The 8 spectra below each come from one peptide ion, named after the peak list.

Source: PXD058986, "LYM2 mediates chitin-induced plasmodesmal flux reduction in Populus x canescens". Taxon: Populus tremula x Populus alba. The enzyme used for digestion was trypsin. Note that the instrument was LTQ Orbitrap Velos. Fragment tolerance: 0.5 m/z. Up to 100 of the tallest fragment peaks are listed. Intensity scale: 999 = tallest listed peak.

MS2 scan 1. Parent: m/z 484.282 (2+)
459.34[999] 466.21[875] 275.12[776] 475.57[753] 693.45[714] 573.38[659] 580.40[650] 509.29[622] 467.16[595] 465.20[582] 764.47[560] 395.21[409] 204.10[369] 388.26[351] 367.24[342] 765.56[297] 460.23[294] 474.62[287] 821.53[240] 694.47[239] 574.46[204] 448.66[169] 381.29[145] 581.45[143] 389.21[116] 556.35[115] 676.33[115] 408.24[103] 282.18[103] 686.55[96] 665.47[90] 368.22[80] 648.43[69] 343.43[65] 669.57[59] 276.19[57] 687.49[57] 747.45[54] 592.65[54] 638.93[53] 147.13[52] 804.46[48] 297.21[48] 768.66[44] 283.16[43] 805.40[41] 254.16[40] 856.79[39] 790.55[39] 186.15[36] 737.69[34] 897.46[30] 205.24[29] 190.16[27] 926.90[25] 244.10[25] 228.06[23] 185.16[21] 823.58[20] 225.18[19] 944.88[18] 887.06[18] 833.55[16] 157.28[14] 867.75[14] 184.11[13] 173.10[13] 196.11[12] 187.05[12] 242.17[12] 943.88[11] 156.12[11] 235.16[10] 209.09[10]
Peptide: (pyro)-QGLLNALAGK
Posterior probability: 99%
Close rivals: nothing close
Elemental formula: C43H74N12O13
Measured neutral mass: 966.549 Da
Explained peaks:
ion	m/z
y1	147.13
y2-H2O	186.15
y2	204.10
a3	254.16
y3	275.12
b3	282.18
a4	367.24
y4	388.26
y4 13C	389.21
b4	395.21
y5	459.34
y5 13C	460.23
precursor-H2O++	475.57
b5	509.29
y6-NH3	556.35
y6	573.38
y6 13C	574.46
b6	580.40
b6 13C	581.45
a7	665.47
b7-NH3	676.33
y7	686.55
b7	693.45
b7 13C	694.47
b8-NH3	747.45
b8	764.47
b8 13C	765.56
b9-NH3	804.46
b9	821.53

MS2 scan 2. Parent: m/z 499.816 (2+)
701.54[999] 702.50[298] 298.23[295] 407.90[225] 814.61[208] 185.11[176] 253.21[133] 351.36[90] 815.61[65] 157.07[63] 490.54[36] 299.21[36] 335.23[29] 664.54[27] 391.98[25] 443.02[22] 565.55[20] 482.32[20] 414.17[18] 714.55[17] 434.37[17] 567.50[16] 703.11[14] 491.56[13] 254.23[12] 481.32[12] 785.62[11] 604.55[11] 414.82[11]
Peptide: ALLPVAVTSK
Posterior probability: 99%
Close rivals: nothing close
Elemental formula: C46H83N11O13
Measured neutral mass: 997.617 Da
Explained peaks:
ion	m/z
a2	157.07
b2	185.11
y5++	253.21
b3	298.23
y3	335.23
y7++	351.36
y8++	407.90
y4	434.37
b6	565.55
b7	664.54
y7	701.54
y7 13C	702.50
y8	814.61
y8 13C	815.61

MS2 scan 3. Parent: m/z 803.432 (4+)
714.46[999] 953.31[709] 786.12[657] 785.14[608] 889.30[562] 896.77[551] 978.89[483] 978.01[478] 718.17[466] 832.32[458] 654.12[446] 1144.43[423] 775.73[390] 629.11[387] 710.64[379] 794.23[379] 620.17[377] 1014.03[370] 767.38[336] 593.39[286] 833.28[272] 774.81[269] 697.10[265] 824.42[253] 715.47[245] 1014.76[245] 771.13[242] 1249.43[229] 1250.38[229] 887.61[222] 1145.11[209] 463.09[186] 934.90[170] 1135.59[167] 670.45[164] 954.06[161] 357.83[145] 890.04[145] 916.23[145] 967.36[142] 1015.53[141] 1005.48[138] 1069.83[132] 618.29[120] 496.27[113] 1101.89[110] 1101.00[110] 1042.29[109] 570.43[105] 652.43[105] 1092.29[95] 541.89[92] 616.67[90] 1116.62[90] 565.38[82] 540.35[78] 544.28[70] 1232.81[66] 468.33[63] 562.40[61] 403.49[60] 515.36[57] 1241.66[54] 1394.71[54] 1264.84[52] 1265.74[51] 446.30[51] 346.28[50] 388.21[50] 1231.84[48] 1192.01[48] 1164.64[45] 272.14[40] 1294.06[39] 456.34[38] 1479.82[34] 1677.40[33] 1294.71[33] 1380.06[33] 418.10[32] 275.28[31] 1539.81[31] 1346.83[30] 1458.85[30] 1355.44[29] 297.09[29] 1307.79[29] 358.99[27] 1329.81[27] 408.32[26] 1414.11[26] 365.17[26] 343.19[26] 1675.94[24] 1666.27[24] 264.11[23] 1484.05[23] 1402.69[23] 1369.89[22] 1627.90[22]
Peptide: AVVTRPLSPYTAYEDLKPPTSPIPTQPSGK
Posterior probability: 99%
Close rivals: nothing close
Elemental formula: C146H232N36O45
Measured neutral mass: 3209.699 Da
Explained peaks:
ion	m/z
a4	343.19
y7++	357.83
y4	388.21
y9++	463.09
b11++	593.39
b12++	629.11
y18+++	652.43
y13++	654.12
b13++	710.64
y7	714.46
y7 13C	715.47
y14++	718.17
y15++ or b14++	774.81
b8	824.42
b15++ or y16++	832.32
y17-H2O++	887.61
b16++	889.30
y17++	896.77
b17++	953.31
y18++	978.01
b20++	1101.00
b21-NH3++ or b21-H2O++	1135.59
b21++	1144.43
b23++	1249.43
b13-NH3	1402.69

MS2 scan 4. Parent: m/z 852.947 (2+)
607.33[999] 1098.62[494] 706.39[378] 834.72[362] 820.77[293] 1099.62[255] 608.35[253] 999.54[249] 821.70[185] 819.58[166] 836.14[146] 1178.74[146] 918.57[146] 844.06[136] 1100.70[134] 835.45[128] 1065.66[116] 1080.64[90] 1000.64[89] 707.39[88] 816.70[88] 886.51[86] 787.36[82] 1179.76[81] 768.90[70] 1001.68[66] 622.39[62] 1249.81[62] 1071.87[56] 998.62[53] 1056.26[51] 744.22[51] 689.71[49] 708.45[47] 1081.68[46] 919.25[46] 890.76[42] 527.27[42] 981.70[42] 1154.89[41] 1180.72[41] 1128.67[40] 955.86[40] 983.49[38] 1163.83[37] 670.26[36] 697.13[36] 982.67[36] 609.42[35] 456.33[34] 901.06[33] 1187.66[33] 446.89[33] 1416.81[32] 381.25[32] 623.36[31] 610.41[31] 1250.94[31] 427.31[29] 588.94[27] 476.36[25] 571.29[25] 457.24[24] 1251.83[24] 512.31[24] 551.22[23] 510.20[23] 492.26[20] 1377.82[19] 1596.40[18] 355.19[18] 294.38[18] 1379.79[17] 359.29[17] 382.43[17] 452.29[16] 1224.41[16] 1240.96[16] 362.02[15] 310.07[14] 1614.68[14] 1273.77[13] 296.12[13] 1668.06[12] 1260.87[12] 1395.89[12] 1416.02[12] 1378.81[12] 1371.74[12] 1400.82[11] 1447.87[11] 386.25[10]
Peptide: TPEQALM(ox)VLVPEAYK
Posterior probability: 99%
Close rivals: nothing close
Elemental formula: C77H125N17O24S
Measured neutral mass: 1703.879 Da
Explained peaks:
ion	m/z
y3	381.25
b4	456.33
b5	527.27
y5	607.33
y5 13C	608.35
b6-H2O	622.39
y6	706.39
y6 13C	707.39
b7	787.36
y7	819.58
precursor-H2O++	844.06
b8	886.51
y8	918.57
b9	999.54
b9 13C	1000.64
y9	1065.66
b10-H2O	1080.64
b10	1098.62
b10 13C	1099.62
y10	1178.74
y10 13C	1179.76
y11	1249.81
y11 13C	1250.94

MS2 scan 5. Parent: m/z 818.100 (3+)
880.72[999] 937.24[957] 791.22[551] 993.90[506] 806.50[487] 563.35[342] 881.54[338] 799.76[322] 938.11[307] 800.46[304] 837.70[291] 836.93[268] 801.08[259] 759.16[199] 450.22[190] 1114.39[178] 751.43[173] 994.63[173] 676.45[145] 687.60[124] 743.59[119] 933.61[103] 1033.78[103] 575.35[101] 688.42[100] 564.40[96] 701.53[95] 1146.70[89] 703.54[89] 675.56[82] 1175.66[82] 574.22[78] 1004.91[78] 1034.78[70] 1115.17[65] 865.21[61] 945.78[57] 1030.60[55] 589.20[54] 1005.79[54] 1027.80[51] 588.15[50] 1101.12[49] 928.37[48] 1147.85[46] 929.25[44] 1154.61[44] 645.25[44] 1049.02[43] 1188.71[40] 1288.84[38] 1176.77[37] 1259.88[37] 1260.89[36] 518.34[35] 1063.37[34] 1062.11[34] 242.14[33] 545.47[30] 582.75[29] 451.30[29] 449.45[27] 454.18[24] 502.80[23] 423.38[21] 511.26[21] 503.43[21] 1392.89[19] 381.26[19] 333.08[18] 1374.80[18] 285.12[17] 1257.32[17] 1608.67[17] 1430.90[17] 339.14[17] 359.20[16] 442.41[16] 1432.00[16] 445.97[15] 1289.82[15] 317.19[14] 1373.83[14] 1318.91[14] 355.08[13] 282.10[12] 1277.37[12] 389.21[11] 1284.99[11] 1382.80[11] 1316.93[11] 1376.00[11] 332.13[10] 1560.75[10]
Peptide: QPLQLLSGVDILGNASSALGHM(ox)SK
Posterior probability: 99%
Close rivals: nothing close
Elemental formula: C105H178N30O35S
Measured neutral mass: 2451.278 Da
Explained peaks:
ion	m/z
b4-H2O	449.45
b4-NH3	450.22
b4-NH3 13C	451.30
y10++	502.80
y4	518.34
b5-NH3	563.35
b5-NH3 13C	564.40
y5	575.35
b6-H2O	675.56
b6-NH3	676.45
y14++	701.53
b15-H2O++	751.43
y15++	759.16
y16-H2O++	799.76
y17++	836.93
b8	837.70
y18++	880.72
y9	933.61
y19++	937.24
y20++	993.90
b21-H2O++	1027.80
b10-H2O	1033.78
b10-H2O 13C	1034.78
b22-H2O++	1101.12
y22++	1114.39
b11-H2O	1146.70
b11-H2O 13C	1147.85
y12	1175.66
y12 13C	1176.77
b12-H2O	1259.88
b12-H2O 13C	1260.89
y13	1288.84
y13 13C	1289.82

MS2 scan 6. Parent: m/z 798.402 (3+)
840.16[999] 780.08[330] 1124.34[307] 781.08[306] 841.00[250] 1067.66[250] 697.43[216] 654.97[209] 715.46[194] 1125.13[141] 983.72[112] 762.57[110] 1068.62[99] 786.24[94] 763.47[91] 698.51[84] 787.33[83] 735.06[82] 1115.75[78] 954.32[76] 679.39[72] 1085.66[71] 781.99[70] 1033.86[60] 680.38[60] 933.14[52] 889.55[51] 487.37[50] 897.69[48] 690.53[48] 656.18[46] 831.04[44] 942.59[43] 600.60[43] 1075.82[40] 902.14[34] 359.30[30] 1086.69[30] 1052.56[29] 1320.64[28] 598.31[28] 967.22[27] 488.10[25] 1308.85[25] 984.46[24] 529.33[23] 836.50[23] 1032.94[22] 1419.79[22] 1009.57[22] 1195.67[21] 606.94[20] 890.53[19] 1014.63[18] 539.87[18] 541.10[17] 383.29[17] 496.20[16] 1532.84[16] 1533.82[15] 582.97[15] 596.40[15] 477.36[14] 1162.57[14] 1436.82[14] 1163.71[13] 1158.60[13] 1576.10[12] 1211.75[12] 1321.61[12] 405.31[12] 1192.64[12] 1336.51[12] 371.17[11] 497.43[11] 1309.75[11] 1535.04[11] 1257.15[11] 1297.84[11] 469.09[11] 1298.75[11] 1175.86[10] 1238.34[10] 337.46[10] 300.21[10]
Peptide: GTGIVTSVPSDAPDDYM(ox)ALQVLK
Posterior probability: 99%
Close rivals: nothing close
Elemental formula: C104H169N25O37S
Measured neutral mass: 2392.184 Da
Explained peaks:
ion	m/z
y3	359.30
y4	487.37
b6	529.33
b7-H2O	598.31
y5	600.60
y11++	654.97
y12++	690.53
b8-H2O	697.43
b8-H2O 13C	698.51
b8	715.46
y15-H2O++	831.04
y15++	840.16
y16++	889.55
b18++	897.69
y17++	933.14
y18++	983.72
y19++	1032.94
b21++	1067.66
b12	1085.66
b12 13C	1086.69
b22++	1124.34
y11	1308.85
y11 13C	1309.75

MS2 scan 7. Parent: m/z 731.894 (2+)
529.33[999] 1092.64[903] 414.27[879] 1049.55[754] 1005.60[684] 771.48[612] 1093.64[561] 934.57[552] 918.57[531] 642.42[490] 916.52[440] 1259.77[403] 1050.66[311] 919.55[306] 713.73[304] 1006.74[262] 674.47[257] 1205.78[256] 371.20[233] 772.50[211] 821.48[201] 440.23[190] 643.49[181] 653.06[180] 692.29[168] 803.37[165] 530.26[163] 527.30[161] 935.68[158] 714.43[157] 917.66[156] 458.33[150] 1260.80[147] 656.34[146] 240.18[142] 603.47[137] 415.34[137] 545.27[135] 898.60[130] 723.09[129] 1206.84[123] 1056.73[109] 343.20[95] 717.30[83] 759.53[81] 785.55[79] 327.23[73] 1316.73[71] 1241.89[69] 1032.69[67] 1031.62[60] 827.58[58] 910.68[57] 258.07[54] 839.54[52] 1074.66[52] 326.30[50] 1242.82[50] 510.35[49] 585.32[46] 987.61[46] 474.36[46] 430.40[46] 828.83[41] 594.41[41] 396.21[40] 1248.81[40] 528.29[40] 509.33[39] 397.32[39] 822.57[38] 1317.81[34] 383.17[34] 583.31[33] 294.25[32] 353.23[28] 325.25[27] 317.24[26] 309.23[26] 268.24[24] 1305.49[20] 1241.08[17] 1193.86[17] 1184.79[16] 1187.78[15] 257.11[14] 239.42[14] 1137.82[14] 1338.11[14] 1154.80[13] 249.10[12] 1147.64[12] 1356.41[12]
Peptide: GTVLSSFEIDPIGK
Posterior probability: 99%
Close rivals: nothing close
Elemental formula: C66H107N15O22
Measured neutral mass: 1461.773 Da
Explained peaks:
ion	m/z
b3-H2O	240.18
b3	258.07
y3	317.24
a4	343.20
b4-H2O	353.23
b4	371.20
y4	414.27
y4 13C	415.34
a5	430.40
b5-H2O	440.23
b5	458.33
b6-H2O	527.30
y5	529.33
y5 13C	530.26
b6	545.27
y11-H2O++	594.41
y11++	603.47
y6	642.42
y6 13C	643.49
y12++	653.06
b7-H2O	674.47
b7	692.29
precursor-H2O++	723.09
y7	771.48
y7 13C	772.50
b8-H2O	803.37
b8	821.48
b8 13C	822.57
b9-H2O	916.52
b9-H2O 13C	917.66
y8	918.57
y8 13C	919.55
b9	934.57
b9 13C	935.68
y9-H2O	987.61
y9	1005.60
y9 13C	1006.74
b10-H2O	1031.62
b10	1049.55
b10 13C	1050.66
y10-H2O	1074.66
y10	1092.64
y10 13C	1093.64
y11	1205.78
y11 13C	1206.84
b12	1259.77
b12 13C	1260.80
b13	1316.73
b13 13C	1317.81

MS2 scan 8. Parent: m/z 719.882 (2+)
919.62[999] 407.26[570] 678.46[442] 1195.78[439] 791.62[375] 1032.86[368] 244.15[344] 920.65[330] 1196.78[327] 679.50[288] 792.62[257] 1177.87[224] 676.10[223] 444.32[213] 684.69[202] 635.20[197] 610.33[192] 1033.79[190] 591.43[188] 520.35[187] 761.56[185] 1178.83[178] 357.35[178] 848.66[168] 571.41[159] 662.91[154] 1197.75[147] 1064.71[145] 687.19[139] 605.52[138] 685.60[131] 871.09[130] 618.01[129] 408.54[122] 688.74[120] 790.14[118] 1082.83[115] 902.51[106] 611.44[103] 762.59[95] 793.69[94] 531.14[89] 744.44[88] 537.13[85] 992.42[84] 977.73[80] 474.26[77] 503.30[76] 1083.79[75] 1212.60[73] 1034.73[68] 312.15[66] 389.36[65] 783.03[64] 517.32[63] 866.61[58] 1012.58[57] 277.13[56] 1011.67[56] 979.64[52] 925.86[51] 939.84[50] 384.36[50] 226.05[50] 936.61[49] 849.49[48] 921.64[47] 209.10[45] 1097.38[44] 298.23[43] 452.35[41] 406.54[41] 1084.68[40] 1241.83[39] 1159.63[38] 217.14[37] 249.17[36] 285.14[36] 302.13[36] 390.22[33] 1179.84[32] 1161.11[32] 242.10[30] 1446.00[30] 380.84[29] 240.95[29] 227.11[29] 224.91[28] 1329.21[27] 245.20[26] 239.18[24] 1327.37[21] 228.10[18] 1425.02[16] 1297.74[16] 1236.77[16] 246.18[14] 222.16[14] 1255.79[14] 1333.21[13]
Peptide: DQYIQLSFSLPK
Posterior probability: 99%
Close rivals: nothing close
Elemental formula: C67H103N15O20
Measured neutral mass: 1437.749 Da
Explained peaks:
ion	m/z
b2	244.15
y3	357.35
b3-H2O	389.36
b3	407.26
y4	444.32
b4-NH3	503.30
b4	520.35
y5	591.43
y6	678.46
b6-NH3	744.44
b6	761.56
b6 13C	762.59
y7	791.62
b7	848.66
b7 13C	849.49
y8-NH3	902.51
y8	919.62
y8 13C	920.65
y9	1032.86
y9 13C	1033.79
y10	1195.78
y10 13C	1196.78